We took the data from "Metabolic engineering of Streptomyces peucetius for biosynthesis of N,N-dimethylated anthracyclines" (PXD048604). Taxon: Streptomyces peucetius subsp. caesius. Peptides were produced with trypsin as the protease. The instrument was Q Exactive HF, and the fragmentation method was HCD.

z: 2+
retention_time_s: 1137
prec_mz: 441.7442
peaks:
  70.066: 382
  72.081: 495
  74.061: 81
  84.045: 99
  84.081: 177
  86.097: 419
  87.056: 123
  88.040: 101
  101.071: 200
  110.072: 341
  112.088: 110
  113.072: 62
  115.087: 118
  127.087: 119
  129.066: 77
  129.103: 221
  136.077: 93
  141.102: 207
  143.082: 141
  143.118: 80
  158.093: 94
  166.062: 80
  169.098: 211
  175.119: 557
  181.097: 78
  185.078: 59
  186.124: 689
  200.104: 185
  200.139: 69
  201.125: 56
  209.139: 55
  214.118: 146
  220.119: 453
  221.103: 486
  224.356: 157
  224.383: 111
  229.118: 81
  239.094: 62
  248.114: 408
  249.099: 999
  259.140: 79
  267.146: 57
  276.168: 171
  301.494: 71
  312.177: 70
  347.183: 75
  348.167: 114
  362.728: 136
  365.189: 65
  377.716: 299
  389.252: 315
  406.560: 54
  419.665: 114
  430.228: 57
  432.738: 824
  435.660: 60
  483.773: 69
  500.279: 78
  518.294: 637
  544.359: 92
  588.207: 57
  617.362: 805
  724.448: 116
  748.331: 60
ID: QHVELTR
Match confidence: very high, 99%
Theoretical neutral mass: 881.4719 Da
Mass error: +2.2 ppm
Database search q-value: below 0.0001
Order not fixed by the main ion series: none
Marked peaks:
imm V 72.081
imm T 74.061
imm E-H2O 84.045
imm L/I 86.097
a1 101.071
imm H 110.072
imm R-NH3 112.088
y1-NH3 158.093
y1 175.119
int. VE-CO 201.125
int. VE 229.118
b2-H2O 248.114
b2-NH3 249.099
y2-NH3 259.140
y2 276.168
b3-H2O 347.183
b3-NH3 348.167
b3 365.189
y6++ 377.716
y3 389.252
precursor-H2O++ 432.738
y4-H2O 500.279
y4 518.294
y5 617.362